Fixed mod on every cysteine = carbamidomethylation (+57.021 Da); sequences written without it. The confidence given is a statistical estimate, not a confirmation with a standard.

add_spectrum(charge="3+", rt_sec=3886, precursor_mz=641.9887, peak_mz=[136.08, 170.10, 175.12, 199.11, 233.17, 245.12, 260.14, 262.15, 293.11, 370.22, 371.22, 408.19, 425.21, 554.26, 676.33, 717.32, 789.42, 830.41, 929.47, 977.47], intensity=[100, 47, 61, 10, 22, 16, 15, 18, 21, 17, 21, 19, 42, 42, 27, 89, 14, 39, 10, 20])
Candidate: DAKDVFLGTFLYEYSR (99%)
Molecular formula: C90H130N20O27
Mass error: +1.5 ppm
Explained intensity: 80%
Bond coverage: 9 of 15
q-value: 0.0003
Species: Equus caballus
Residues whose order the peaks leave open: D1-F6, G8-T9
Assignments: 136.08 immonium Y, 175.12 y1, 245.12 y2-NH3, 262.15 y2, 293.11 internal YE, 408.19 y3-NH3, 425.21 y3, 554.26 y4, 676.33 b6, 717.32 y5, 789.42 b7, 830.41 y6, 929.47 b9-H2O, 977.47 y7

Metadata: The sample was sourced from Equus caballus. The sample: material: synovial fluid; health: osteoarthritis; extract: ProteoMiner low-abundance protein enrichment, on-bead tryptic digest. Proteins were digested with trypsin. What were the spectra measured on? Q Exactive.